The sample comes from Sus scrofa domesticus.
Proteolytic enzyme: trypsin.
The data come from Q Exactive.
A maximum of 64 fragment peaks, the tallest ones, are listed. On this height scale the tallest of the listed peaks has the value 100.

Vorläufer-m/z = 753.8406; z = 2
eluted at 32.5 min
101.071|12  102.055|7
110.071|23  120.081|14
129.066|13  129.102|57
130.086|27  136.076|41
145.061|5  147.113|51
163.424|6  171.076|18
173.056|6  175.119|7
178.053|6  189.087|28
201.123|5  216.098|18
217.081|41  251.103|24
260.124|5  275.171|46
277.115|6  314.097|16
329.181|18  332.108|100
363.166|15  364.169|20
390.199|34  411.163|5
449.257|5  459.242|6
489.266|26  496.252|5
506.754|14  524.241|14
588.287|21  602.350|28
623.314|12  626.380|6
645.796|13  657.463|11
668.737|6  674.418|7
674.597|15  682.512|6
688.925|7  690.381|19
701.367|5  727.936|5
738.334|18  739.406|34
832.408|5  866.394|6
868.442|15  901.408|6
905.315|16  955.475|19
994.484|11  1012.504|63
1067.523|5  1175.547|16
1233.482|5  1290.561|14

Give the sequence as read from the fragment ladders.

Precursor m/z = 753.8406, charge = 2+, neutral mass = 1505.667 Da.

y series, read from the C-terminus, beginning at water plus a proton (19.018):
y1 147.113: +128.095 = K
y(n) 275.171: +128.058 = perhaps Q, or A + G (order unknown)
y(n) 390.199: +115.028 = D
y(n) 489.266: +99.067 = V
y(n) 602.350: +113.084 = L/I
y(n) 739.406: +137.056 = H
y(n) 868.442: +129.036 = E
y(n) 955.475: +87.033 = S
y(n) 1012.504: +57.029 = G
From the final y ion to the whole peptide (MH+): 494.17 = a stretch of undetermined residues

Here is the b series, read from the N-terminus and starting from a proton (1.007):
b2 217.081: +216.074 = perhaps C + L/I, or D + T, or E + S (order unknown)
b3 332.108: +115.027 = D
b(n) 905.315: +573.207 = a stretch of undetermined residues

b 332.108 plus y 1012.504 differs from the neutral mass plus two protons by 163.07 = Y

That gives {216.074}DYGSEHLVD{128.058}K; these steps do not settle the rest. Read L as L or I.

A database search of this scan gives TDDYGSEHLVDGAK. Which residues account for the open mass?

216.074 Da is TD, whose residues add up to 216.075.
128.058 Da is GA, whose residues add up to 128.059.
Its calculated mass is 1505.663 Da, and the precursor gives 1505.667.

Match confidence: 99%
Peaks accounted for: 101.071 (int. GA-CO) | 102.055 (immonium E) | 110.071 (immonium H) | 129.066 (int. GA) | 129.102 (y1-H2O) | 130.086 (y1-NH3) | 136.076 (immonium Y) | 145.061 (int. GS) | 147.113 (y1) | 173.056 (int. DG) | 189.087 (a2) | 201.123 (y2-NH3) | 217.081 (b2) | 275.171 (y3) | 314.097 (b3-H2O) | 332.108 (b3) | 390.199 (y4) | 411.163 (int. GSEH) | 489.266 (y5) | 506.754 (y10 2+) | 588.287 (y11 2+) | 602.350 (y6) | 645.796 (y12 2+) | 739.406 (y7) | 868.442 (y8) | 905.315 (b8) | 955.475 (y9) | 994.484 (y10-H2O) | 1012.504 (y10)